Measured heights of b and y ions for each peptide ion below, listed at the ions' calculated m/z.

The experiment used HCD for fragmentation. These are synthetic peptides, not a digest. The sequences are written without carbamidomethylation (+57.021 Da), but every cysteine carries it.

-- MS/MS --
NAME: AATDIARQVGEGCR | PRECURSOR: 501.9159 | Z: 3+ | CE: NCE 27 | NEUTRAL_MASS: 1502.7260
| peak | Mass | Rel. Int. | Ion |
| :--- | :--- | :--- | :--- |
| 1 | 143.081 | 26 | b2 |
| 2 | 244.129 | 7 | b3 |
| 3 | 359.156 | 8 | b4 |
| 4 | 392.171 | 6 | y3 |
| 5 | 414.222 | 7 | b8^2+ |
| 6 | 463.756 | 2 | b9^2+ |
| 7 | 472.240 | 20 | b5 |
| 8 | 481.235 | 7 | y8^2+ |
| 9 | 492.267 | 10 | b10^2+ |
| 10 | 516.754 | 39 | y9^2+ |
| 11 | 521.214 | 3 | y4 |
| 12 | 543.277 | 1 | b6 |
| 13 | 573.296 | 42 | y10^2+ |
| 14 | 578.235 | 23 | y5 |
| 15 | 630.809 | 44 | y11^2+ |
| 16 | 677.304 | 3 | y6 |
| 17 | 681.333 | 100 | y12^2+ |
| 18 | 699.378 | 4 | b7 |
| 19 | 716.852 | 13 | y13^2+ |
| 20 | 805.362 | 1 | y7 |
| 21 | 827.437 | 12 | b8 |

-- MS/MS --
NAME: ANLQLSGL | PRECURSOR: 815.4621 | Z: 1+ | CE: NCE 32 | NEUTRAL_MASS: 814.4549
| peak | Mass | Rel. Int. | Ion |
| :--- | :--- | :--- | :--- |
| 1 | 132.102 | 4 | y1 |
| 2 | 186.087 | 99 | b2 |
| 3 | 189.123 | 9 | y2 |
| 4 | 276.155 | 11 | y3 |
| 5 | 299.171 | 100 | b3 |
| 6 | 389.239 | 9 | y4 |
| 7 | 427.230 | 52 | b4 |
| 8 | 517.298 | 7 | y5 |
| 9 | 540.314 | 24 | b5 |
| 10 | 627.346 | 6 | b6 |

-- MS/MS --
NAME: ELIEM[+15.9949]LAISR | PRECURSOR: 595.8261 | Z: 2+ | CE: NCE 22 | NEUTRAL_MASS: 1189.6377
| peak | Mass | Rel. Int. | Ion |
| :--- | :--- | :--- | :--- |
| 1 | 175.119 | 10 | y1 |
| 2 | 243.134 | 83 | b2 |
| 3 | 262.151 | 100 | y2 |
| 4 | 353.699 | 2 | y6^2+ |
| 5 | 356.218 | 20 | b3 |
| 6 | 375.235 | 60 | y3 |
| 7 | 418.221 | 35 | y7^2+ |
| 8 | 446.272 | 70 | y4 |
| 9 | 474.763 | 92 | y8^2+ |
| 10 | 485.261 | 8 | b4 |
| 11 | 531.305 | 10 | y9^2+ |
| 12 | 559.356 | 50 | y5 |
| 13 | 632.296 | 8 | b5 |
| 14 | 706.392 | 50 | y6 |
| 15 | 745.380 | 8 | b6 |
| 16 | 816.417 | 12 | b7 |
| 17 | 835.434 | 100 | y7 |
| 18 | 929.501 | 10 | b8 |
| 19 | 948.518 | 48 | y8 |

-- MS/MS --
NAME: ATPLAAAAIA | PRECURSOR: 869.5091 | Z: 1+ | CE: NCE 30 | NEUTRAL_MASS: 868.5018
| peak | Mass | Rel. Int. | Ion |
| :--- | :--- | :--- | :--- |
| 1 | 270.145 | 9 | b3 |
| 2 | 383.229 | 26 | b4 |
| 3 | 454.266 | 47 | b5 |
| 4 | 525.303 | 60 | b6 |
| 5 | 596.340 | 84 | b7 |
| 6 | 667.377 | 100 | b8 |
| 7 | 697.424 | 9 | y8 |
| 8 | 780.461 | 15 | b9 |

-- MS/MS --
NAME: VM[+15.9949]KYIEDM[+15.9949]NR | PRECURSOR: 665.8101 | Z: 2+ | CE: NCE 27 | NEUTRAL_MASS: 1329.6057
| peak | Mass | Rel. Int. | Ion |
| :--- | :--- | :--- | :--- |
| 1 | 175.119 | 4 | y1 |
| 2 | 247.111 | 59 | b2 |
| 3 | 289.162 | 4 | y2 |
| 4 | 375.206 | 27 | b3 |
| 5 | 436.197 | 23 | y3 |
| 6 | 538.269 | 30 | b4 |
| 7 | 542.758 | 98 | y8^2+ |
| 8 | 551.224 | 20 | y4 |
| 9 | 616.276 | 68 | y9^2+ |
| 10 | 651.353 | 16 | b5 |
| 11 | 680.267 | 58 | y5 |
| 12 | 780.396 | 5 | b6 |
| 13 | 793.351 | 78 | y6 |
| 14 | 895.423 | 9 | b7 |
| 15 | 956.414 | 100 | y7 |
| 16 | 1084.509 | 80 | y8 |

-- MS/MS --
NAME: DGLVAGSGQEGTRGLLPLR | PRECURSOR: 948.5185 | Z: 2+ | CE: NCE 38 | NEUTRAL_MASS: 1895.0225
| peak | Mass | Rel. Int. | Ion |
| :--- | :--- | :--- | :--- |
| 1 | 173.056 | 2 | b2 |
| 2 | 175.119 | 43 | y1 |
| 3 | 286.140 | 59 | b3 |
| 4 | 385.208 | 6 | b4 |
| 5 | 385.256 | 26 | y3 |
| 6 | 491.811 | 21 | y9^2+ |
| 7 | 498.340 | 6 | y4 |
| 8 | 648.873 | 2 | y12^2+ |
| 9 | 668.445 | 15 | y6 |
| 10 | 692.389 | 1 | y13^2+ |
| 11 | 720.900 | 6 | y14^2+ |
| 12 | 756.418 | 7 | y15^2+ |
| 13 | 805.952 | 5 | y16^2+ |
| 14 | 891.005 | 100 | y18^2+ |
| 15 | 982.616 | 2 | y9 |
| 16 | 1440.792 | 2 | y14 |
| 17 | 1511.781 | 6 | b16 |

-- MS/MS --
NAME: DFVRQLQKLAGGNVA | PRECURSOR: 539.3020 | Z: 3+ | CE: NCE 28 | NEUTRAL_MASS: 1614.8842
| peak | Mass | Rel. Int. | Ion |
| :--- | :--- | :--- | :--- |
| 1 | 189.123 | 4 | y2 |
| 2 | 263.103 | 5 | b2 |
| 3 | 518.272 | 2 | b4 |
| 4 | 564.830 | 3 | b9^2+ |
| 5 | 600.348 | 2 | b10^2+ |
| 6 | 646.331 | 2 | b5 |
| 7 | 657.370 | 7 | b12^2+ |
| 8 | 677.402 | 2 | y13^2+ |
| 9 | 714.391 | 100 | b13^2+ |
| 10 | 750.936 | 2 | y14^2+ |
| 11 | 759.415 | 6 | b6 |
| 12 | 763.926 | 9 | b14^2+ |
| 13 | 887.473 | 13 | b7 |

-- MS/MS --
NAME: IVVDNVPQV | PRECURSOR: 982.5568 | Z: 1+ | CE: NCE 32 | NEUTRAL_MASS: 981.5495
| peak | Mass | Rel. Int. | Ion |
| :--- | :--- | :--- | :--- |
| 1 | 213.160 | 21 | b2 |
| 2 | 246.145 | 9 | y2 |
| 3 | 312.228 | 9 | b3 |
| 4 | 343.198 | 100 | y3 |
| 5 | 427.255 | 8 | b4 |
| 6 | 541.298 | 41 | b5 |
| 7 | 640.366 | 28 | b6 |

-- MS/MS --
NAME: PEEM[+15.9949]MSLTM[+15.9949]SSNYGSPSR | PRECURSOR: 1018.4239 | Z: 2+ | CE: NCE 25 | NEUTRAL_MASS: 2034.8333
| peak | Mass | Rel. Int. | Ion |
| :--- | :--- | :--- | :--- |
| 1 | 227.103 | 17 | b2 |
| 2 | 356.145 | 33 | b3 |
| 3 | 359.204 | 67 | y3 |
| 4 | 446.236 | 17 | y4 |
| 5 | 503.257 | 67 | y5 |
| 6 | 634.221 | 33 | b5 |
| 7 | 666.321 | 33 | y6 |
| 8 | 780.363 | 17 | y7 |
| 9 | 834.337 | 33 | b7 |
| 10 | 867.396 | 17 | y8 |
| 11 | 905.376 | 17 | y16^2+ |
| 12 | 935.385 | 17 | b8 |
| 13 | 954.428 | 83 | y9 |
| 14 | 1101.463 | 50 | y10 |
| 15 | 1202.511 | 100 | y11 |
| 16 | 1315.595 | 33 | y12 |
| 17 | 1402.627 | 50 | y13 |
| 18 | 1533.591 | 17 | b13 |

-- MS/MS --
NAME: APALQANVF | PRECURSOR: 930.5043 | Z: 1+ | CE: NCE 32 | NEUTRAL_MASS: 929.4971
| peak | Mass | Rel. Int. | Ion |
| :--- | :--- | :--- | :--- |
| 1 | 166.086 | 3 | y1 |
| 2 | 169.097 | 48 | b2 |
| 3 | 240.134 | 77 | b3 |
| 4 | 265.155 | 6 | y2 |
| 5 | 353.218 | 48 | b4 |
| 6 | 450.235 | 7 | y4 |
| 7 | 481.277 | 100 | b5 |
| 8 | 552.314 | 43 | b6 |
| 9 | 578.293 | 22 | y5 |
| 10 | 666.357 | 50 | b7 |
| 11 | 691.377 | 5 | y6 |
| 12 | 765.425 | 28 | b8 |

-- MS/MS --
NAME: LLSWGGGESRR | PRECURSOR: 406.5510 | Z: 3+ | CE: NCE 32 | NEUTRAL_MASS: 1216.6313
| peak | Mass | Rel. Int. | Ion |
| :--- | :--- | :--- | :--- |
| 1 | 175.119 | 13 | y1 |
| 2 | 209.630 | 4 | y3^2+ |
| 3 | 227.175 | 9 | b2 |
| 4 | 331.172 | 3 | y6^2+ |
| 5 | 359.683 | 23 | y7^2+ |
| 6 | 418.252 | 4 | y3 |
| 7 | 452.723 | 26 | y8^2+ |
| 8 | 496.239 | 100 | y9^2+ |
| 9 | 552.781 | 25 | y10^2+ |
| 10 | 661.338 | 2 | y6 |
| 11 | 718.359 | 12 | y7 |
| 12 | 887.426 | 1 | b9 |

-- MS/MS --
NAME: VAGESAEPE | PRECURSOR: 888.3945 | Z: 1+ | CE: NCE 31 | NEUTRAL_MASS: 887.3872
| peak | Mass | Rel. Int. | Ion |
| :--- | :--- | :--- | :--- |
| 1 | 148.060 | 22 | y1 |
| 2 | 171.113 | 15 | b2 |
| 3 | 228.134 | 14 | b3 |
| 4 | 245.113 | 100 | y2 |
| 5 | 357.177 | 25 | b4 |
| 6 | 515.246 | 34 | b6 |
| 7 | 644.289 | 42 | b7 |

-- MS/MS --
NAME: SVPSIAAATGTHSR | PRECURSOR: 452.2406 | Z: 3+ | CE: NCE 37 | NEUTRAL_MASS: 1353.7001
| peak | Mass | Rel. Int. | Ion |
| :--- | :--- | :--- | :--- |
| 1 | 175.119 | 22 | y1 |
| 2 | 187.108 | 27 | b2 |
| 3 | 200.109 | 13 | y3^2+ |
| 4 | 250.632 | 7 | y4^2+ |
| 5 | 262.151 | 24 | y2 |
| 6 | 279.143 | 12 | y5^2+ |
| 7 | 284.160 | 1 | b3 |
| 8 | 329.667 | 26 | y6^2+ |
| 9 | 365.186 | 17 | y7^2+ |
| 10 | 399.210 | 29 | y3 |
| 11 | 400.704 | 14 | y8^2+ |
| 12 | 436.223 | 15 | y9^2+ |
| 13 | 492.765 | 3 | y10^2+ |
| 14 | 500.258 | 19 | y4 |
| 15 | 536.281 | 3 | y11^2+ |
| 16 | 557.279 | 77 | y5 |
| 17 | 584.807 | 1 | y12^2+ |
| 18 | 658.327 | 85 | y6 |
| 19 | 729.364 | 81 | y7 |
| 20 | 800.401 | 81 | y8 |
| 21 | 871.438 | 100 | y9 |
| 22 | 984.522 | 14 | y10 |
| 23 | 1071.554 | 18 | y11 |

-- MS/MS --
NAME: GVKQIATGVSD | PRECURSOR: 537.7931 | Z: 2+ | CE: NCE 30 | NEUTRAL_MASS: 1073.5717
| peak | Mass | Rel. Int. | Ion |
| :--- | :--- | :--- | :--- |
| 1 | 134.045 | 12 | y1 |
| 2 | 157.097 | 7 | b2 |
| 3 | 221.077 | 100 | y2 |
| 4 | 285.192 | 4 | b3 |
| 5 | 320.145 | 3 | y3 |
| 6 | 377.167 | 4 | y4 |
| 7 | 378.224 | 4 | b8^2+ |
| 8 | 413.251 | 8 | b4 |
| 9 | 427.758 | 2 | b9^2+ |
| 10 | 471.274 | 6 | b10^2+ |
| 11 | 478.214 | 7 | y5 |
| 12 | 526.335 | 13 | b5 |
| 13 | 549.251 | 7 | y6 |
| 14 | 597.372 | 10 | b6 |
| 15 | 698.420 | 18 | b7 |
| 16 | 755.441 | 26 | b8 |
| 17 | 790.394 | 1 | y8 |
| 18 | 854.509 | 24 | b9 |
| 19 | 918.489 | 6 | y9 |
| 20 | 941.541 | 2 | b10 |